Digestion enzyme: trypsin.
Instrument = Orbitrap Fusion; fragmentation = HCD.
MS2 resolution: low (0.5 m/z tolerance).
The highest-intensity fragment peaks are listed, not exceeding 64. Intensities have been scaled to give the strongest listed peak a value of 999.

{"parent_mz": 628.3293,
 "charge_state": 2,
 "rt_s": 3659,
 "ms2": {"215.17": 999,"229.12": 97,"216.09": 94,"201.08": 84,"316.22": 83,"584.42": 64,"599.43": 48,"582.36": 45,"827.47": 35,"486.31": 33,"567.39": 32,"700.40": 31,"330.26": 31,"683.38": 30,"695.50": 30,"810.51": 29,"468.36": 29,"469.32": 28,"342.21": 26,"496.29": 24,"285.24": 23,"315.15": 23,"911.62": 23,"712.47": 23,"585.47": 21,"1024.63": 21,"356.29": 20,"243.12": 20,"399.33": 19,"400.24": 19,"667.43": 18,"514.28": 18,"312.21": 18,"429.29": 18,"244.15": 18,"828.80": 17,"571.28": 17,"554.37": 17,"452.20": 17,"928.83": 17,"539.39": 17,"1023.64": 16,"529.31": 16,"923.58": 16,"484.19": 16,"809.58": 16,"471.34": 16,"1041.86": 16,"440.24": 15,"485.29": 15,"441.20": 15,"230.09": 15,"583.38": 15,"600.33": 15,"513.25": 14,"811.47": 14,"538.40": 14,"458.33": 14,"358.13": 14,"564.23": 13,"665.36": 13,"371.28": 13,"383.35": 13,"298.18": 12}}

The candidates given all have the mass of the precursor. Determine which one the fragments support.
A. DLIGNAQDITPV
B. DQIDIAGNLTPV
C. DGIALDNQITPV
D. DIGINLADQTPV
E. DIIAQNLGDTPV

A: DLIGNAQDITPV.

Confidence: 99%
Peak assignments: 201.08: a2, 215.17: y2, 229.12: b2, 316.22: y3, 342.21: b3, 496.29: b5-17, 567.39: b6-17, 584.42: b6, 585.47: b6+i, 695.50: b7-17, 712.47: b7, 810.51: b8-17, 811.47: b8-17+i, 827.47: b8, 1024.63: b10-17